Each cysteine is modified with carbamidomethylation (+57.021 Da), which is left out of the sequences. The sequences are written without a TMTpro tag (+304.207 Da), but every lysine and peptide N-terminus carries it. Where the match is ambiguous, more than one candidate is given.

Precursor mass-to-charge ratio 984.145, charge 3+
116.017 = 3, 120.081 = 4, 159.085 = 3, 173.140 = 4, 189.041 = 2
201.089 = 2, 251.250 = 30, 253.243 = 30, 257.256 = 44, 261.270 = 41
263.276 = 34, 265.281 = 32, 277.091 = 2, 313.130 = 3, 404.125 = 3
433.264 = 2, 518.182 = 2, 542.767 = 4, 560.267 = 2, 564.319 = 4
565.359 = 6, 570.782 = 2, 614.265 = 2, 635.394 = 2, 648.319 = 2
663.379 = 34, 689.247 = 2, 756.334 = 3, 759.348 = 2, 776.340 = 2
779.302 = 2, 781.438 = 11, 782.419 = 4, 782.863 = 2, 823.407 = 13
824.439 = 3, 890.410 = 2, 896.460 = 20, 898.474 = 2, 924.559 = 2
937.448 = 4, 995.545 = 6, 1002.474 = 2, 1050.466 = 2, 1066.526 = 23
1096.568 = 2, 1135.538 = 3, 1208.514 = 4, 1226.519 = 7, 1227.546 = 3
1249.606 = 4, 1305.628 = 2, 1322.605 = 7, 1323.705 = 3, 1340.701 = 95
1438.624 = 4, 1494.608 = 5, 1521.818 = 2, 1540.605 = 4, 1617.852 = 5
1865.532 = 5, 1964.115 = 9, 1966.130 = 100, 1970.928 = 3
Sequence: CVVCNECLDGVPFTVDSENK [near certain]
Backbone bonds with an ion: 11 of 19
Neutral mass: 2949.413 Da
Fragment matches: immonium F (120.081), int(PFTVD) (560.267), b2 (564.319), y2 (565.359), a3 (635.394), b3 (663.379), y4 (781.438), b4 (823.407), y5 (896.460), b5 (937.448), y6 (995.545), y7 (1096.568), y17-H2O++ (1135.538), b7-H2O (1208.514), b7 (1226.519), b8-NH3 (1322.605), y9 (1340.701), b10-NH3 (1494.608)

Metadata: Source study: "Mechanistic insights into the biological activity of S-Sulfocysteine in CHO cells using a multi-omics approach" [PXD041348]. The biological material was derived from Cricetulus griseus. Experimental condition: run type: fraction series; strain: CHO-K1 GS; material: cells; extract: tryptic peptides, high pH reversed-phase fraction; fraction: fraction 2. Cleaved with trypsin. Acquired on timsTOF Pro.